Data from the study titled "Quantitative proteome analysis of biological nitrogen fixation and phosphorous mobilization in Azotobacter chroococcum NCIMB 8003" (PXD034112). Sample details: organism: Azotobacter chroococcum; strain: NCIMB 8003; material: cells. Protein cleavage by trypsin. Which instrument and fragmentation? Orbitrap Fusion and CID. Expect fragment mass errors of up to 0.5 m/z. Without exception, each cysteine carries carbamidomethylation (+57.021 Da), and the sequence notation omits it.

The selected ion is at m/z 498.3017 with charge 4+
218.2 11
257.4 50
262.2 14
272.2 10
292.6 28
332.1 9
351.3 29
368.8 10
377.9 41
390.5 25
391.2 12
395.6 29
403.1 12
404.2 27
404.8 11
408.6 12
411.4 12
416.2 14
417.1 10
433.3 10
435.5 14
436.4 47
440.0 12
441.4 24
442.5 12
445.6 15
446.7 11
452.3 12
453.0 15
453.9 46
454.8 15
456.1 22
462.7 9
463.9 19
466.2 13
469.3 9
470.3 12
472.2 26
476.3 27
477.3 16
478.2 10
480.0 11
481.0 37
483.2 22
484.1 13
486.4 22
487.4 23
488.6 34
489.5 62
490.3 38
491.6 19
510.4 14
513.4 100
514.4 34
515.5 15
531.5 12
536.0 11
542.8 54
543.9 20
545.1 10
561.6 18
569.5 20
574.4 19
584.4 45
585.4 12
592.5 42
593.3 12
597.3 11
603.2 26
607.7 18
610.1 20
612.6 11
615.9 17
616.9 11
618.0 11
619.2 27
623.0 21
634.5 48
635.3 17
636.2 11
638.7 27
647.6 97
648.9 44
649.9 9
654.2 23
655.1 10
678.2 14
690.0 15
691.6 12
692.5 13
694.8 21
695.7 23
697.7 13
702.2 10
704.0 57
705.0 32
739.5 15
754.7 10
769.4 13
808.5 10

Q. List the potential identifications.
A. RKPAGPSLVSQDGLAPLKR
Reliability: high, 99%

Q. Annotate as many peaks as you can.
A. 513.4 (y4), 647.6 (b13(2+)), 704.0 (b14(2+)), 542.8 (y10(2+)), 257.4 (y4(2+) or a2), 453.9 (b9(2+)), 584.4 (y5), 648.9 (y12(2+)), 592.5 (y11(2+)), 377.9 (y7(2+)), 514.4 (y4 isotope), 561.6 (b11(2+)), 739.5 (b15(2+)), 416.2 (y3), 510.4 (b5), 769.4 (y15(2+)), 692.5 (y13(2+)), 585.4 (y5 isotope)

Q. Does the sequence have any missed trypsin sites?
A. 2, located after R1 and K18.

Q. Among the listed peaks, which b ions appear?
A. b5, b9, b11, b13, b14 and b15.

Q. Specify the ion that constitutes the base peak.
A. m/z: 513.4 | Ion: y4 | Description: the last 4 residues (PLKR), charge 1+

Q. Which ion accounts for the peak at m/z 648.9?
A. The m/z 648.9 peak is y12(2+), meaning the last 12 residues (LVSQDGLAPLKR), charge 2+.